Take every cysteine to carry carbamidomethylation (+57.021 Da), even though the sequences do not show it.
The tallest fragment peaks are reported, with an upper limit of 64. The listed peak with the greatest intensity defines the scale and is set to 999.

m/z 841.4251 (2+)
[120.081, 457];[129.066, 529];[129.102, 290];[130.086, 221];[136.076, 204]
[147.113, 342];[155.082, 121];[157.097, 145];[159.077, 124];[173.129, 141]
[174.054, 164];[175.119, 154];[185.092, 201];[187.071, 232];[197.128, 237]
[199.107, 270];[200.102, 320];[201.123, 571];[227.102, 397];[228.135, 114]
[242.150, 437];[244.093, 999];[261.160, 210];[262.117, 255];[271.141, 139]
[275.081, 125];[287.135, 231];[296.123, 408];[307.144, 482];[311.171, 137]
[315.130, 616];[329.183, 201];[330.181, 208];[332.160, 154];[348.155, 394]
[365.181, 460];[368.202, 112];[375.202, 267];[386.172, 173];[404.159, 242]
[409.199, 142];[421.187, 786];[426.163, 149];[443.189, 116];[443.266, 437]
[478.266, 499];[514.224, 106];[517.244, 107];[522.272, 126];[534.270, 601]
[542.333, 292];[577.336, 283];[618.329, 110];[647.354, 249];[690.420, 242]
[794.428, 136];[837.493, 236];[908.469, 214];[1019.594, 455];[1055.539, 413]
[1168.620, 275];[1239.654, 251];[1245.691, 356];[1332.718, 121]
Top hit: GADAQALFNFLLNCK 99%
PTMs: only the fixed ones
Monoisotopic mass: 1680.8294 Da
Intensity explained: 53%
Cleavages seen: 13 of 14
Fragment assignments:
m/z 147.113: y1+ +K
m/z 307.144: y2+ +C
m/z 421.187: y3+ +N
m/z 534.270: y4+ +L
m/z 647.354: y5+ +L
m/z 794.428: y6+ +F
m/z 908.469: y7+ +N
m/z 1055.539: y8+ +F
m/z 1168.620: y9+ +L
m/z 1239.654: y10+ +A
m/z 129.066: b2+ +GA
m/z 244.093: b3+ +D
m/z 315.130: b4+ +A
m/z 443.189: b5+ +Q
m/z 514.224: b6+ +A
m/z 129.102: y1-H2O+
m/z 130.086: y1-NH3+
m/z 404.159: y3-NH3+
m/z 517.244: y4-NH3+
m/z 426.163: b5-NH3+
m/z 287.135: a4+
m/z 159.077: internal-AD-CO
m/z 187.071: internal-AD
m/z 200.102: internal-AQ
m/z 228.135: internal-LN
m/z 261.160: internal-LF
m/z 262.117: internal-FN
m/z 271.141: internal-AQA
m/z 275.081: internal-NC
m/z 375.202: internal-LFN
m/z 522.272: internal-LFNF
m/z 120.081: imm(F)

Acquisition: Species in the dataset: Spodoptera frugiperda and Trichoplusia ni. Sample details: strain: Sf21; material: cells; extract: tryptic peptides, high pH reversed-phase prefractionated; method: MaxQuant Andromeda peak list, HCD FTMS. Proteins were subjected to digestion with trypsin. Charge deconvolution was applied to those fragments whose charge was readable.